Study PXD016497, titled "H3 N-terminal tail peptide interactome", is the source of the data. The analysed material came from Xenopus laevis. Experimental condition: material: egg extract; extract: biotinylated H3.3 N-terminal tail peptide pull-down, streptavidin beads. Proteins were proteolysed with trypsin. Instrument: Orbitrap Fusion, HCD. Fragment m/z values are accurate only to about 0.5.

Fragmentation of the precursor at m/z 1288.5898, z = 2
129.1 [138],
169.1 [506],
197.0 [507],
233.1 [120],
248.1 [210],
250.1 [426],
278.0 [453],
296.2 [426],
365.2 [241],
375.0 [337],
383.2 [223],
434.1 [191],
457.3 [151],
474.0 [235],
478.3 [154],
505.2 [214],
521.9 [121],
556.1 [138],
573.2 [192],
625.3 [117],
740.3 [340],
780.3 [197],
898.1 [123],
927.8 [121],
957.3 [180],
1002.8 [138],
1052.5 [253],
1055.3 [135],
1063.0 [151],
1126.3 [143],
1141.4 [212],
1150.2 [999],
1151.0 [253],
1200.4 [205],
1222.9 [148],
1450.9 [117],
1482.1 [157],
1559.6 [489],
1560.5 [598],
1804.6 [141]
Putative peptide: NYPVVSIEDPFDQDHWEAWTK (confident, 99%)
Calculated monoisotopic mass: 2575.1656 Da | Error: -0.2 ppm | Share of listed intensity explained: 49% | Order not shown by the fragments: N1-Y2, S6-D9, P10-D12, Q13-D14, H15-E17, T20-K21
Labelled peaks:
y1-H2O: 129.1
y2: 248.1
a2: 250.1
b2: 278.0
b3: 375.0
y3: 434.1
b4: 474.0
y4: 505.2
b5-NH3: 556.1
b5: 573.2
y12^2: 780.3
y7: 957.3
y16^2: 1002.8
y8-NH3: 1055.3
b18-H2O^2: 1063.0
y19^2: 1150.2
y9: 1200.4
y12: 1559.6